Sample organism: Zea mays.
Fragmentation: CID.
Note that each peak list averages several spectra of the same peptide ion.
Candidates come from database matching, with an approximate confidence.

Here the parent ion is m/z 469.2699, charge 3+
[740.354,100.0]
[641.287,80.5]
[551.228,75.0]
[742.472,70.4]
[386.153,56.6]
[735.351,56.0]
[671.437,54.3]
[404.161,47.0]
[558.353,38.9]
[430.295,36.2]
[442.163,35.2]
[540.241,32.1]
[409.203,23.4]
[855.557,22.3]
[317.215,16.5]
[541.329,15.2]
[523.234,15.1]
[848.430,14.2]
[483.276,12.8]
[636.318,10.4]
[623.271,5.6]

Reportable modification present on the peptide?
Negative.

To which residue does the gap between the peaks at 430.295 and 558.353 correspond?
The separation is 128.058, consistent with glutamine (Q) at residue mass 128.059.

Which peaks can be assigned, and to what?
317.22 y3, 430.30 y4, 558.35 y5, 671.44 y6, 742.47 y7, 855.56 y8, 404.16 b3, 551.23 b4, 735.35 b6, 848.43 b7, 541.33 y5-NH3, 386.15 b3-H2O, 523.23 a4

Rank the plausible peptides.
{"HEHFLALQLGLK": "99%"}

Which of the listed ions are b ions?
b3, b4, b6 and b7.

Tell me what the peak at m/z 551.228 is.
That peak, m/z 551.228, is b4: the first 4 residues (HEHF), charge 1+.

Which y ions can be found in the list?
y3, y4, y5, y6, y7 and y8.